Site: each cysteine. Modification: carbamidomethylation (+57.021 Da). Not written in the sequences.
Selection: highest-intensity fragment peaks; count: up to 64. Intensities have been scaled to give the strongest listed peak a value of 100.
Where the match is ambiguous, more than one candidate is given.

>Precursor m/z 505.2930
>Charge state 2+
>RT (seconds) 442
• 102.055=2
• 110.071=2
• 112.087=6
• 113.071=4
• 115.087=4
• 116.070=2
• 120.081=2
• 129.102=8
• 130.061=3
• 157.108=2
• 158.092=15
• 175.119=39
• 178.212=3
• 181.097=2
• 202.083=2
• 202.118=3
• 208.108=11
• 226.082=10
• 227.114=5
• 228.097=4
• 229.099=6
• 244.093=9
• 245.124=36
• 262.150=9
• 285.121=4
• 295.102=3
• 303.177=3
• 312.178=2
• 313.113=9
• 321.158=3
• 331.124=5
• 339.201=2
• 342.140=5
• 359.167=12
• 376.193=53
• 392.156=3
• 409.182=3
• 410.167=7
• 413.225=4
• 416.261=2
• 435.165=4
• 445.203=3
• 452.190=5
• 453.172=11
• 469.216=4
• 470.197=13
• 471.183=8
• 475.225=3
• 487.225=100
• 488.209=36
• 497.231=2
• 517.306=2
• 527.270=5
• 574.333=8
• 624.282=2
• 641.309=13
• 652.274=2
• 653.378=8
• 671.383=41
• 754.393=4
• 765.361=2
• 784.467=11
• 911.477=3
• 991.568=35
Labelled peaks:
112.09 → Imm-R-NH3
157.11 → y(1)-H2O
158.09 → y(1)-NH3
175.12 → y(1)
208.11 → b(2)-H2O
303.18 → y(3)
339.20 → b(3)
416.26 → y(4)
517.31 → y(5)
574.33 → y(6)
653.38 → y(7)-H2O
671.38 → y(7)
784.47 → y(8)
Best match: QPLPGTLAGR (99%)
Precursor mass error: -0.2 ppm
Intensity explained: 24%
Backbone bonds with an ion: 7 of 9
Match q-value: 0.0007
Neutral mass: 1008.571 Da
Order not shown by the fragments: Q1-P2, A8-G9

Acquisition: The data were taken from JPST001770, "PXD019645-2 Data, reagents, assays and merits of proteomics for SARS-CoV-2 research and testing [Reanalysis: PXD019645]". Digestion protease: trypsin. Mass spectrometer used: Orbitrap Fusion Lumos.